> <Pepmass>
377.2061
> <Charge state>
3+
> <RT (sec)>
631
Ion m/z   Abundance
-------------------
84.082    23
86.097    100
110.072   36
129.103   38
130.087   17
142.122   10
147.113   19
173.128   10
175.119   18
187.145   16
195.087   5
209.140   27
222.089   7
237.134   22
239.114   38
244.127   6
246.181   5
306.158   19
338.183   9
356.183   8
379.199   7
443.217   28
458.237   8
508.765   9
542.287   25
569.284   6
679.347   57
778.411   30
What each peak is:
- y1, 175.119
- y2, 306.158
- y3, 443.217
- y4, 542.287
- y5, 679.347
- y6, 778.411
- y7++, 458.237
- y8++, 508.765
- a2, 187.145
- int HV-CO, 209.140
- int HV, 237.134
- int TH, 239.114
- int THV, 338.183
- Imm-L/I, 86.097
- Imm-H, 110.072
Top hit: ITHVHVHMR
Confidence: high
Other candidates: none
Monoisotopic mass: 1128.5975 Da; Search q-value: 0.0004; Residues the ladder does not order: none

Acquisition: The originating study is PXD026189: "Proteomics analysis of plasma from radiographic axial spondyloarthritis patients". The sample under study is from Homo sapiens. Conditions of this sample: material: depleted plasma; treatment: adalimumab; clinical group: axial spondyloarthritis, responder. Cleavage enzyme: trypsin. The measurements were made on Q Exactive HF.